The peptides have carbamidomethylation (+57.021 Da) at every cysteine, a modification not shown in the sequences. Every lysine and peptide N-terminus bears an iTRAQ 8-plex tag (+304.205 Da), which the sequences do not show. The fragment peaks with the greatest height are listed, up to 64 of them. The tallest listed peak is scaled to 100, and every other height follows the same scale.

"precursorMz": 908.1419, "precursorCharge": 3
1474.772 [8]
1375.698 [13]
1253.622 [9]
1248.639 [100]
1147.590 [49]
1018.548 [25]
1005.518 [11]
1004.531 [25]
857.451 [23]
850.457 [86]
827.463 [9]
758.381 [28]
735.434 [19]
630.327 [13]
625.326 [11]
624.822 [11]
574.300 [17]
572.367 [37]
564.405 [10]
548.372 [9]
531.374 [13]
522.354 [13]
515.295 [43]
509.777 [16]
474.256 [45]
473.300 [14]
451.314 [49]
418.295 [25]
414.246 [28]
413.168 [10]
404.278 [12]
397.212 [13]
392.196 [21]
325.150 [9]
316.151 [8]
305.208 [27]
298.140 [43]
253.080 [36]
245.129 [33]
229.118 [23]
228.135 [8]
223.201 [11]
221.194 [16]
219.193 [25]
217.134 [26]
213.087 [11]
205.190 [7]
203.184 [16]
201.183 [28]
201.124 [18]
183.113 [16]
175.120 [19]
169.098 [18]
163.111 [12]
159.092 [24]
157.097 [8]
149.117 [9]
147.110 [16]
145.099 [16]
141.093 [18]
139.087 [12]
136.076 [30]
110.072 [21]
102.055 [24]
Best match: PAVYDPAEVEVPFFVQDTPAAR, very strong
Calculated mass: 2721.3957 Da; Mass error: +3.0 ppm; Intensity explained: 59%; Bond coverage: 15 of 21; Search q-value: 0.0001; Protein: Sulfatase N-terminal domain-containing protein (C7M84_000179, A0A423TX87)
Peaks accounted for:
imm. E	102.055
imm. Y	136.076
PA internal	169.098
y1	175.120
EV-28 internal	201.124
DP internal	213.087
PF-28 internal	217.134
VQ internal	228.135
EV internal	229.118
PF internal	245.129
PAE internal	298.140
PFF internal	392.196
y4-17	397.212
DPAE internal	413.168
y4	414.246
b2	473.300
y5	515.295
b3	572.367
y11(2+)	624.822
y11(2+) 13C	625.326
y6	630.327
b4	735.434
y7	758.381
b5	850.457
y8	857.451
y9	1004.531
b7	1018.548
b8	1147.590
y11	1248.639
b10	1375.698
b11	1474.772

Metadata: Material from Penaeus vannamei was analysed. Conditions of this sample: material: hepatopancreas; treatment: white spot syndrome virus infection; time: 12 h post infection. Cleaved with trypsin. Which instrument? Q Exactive HF.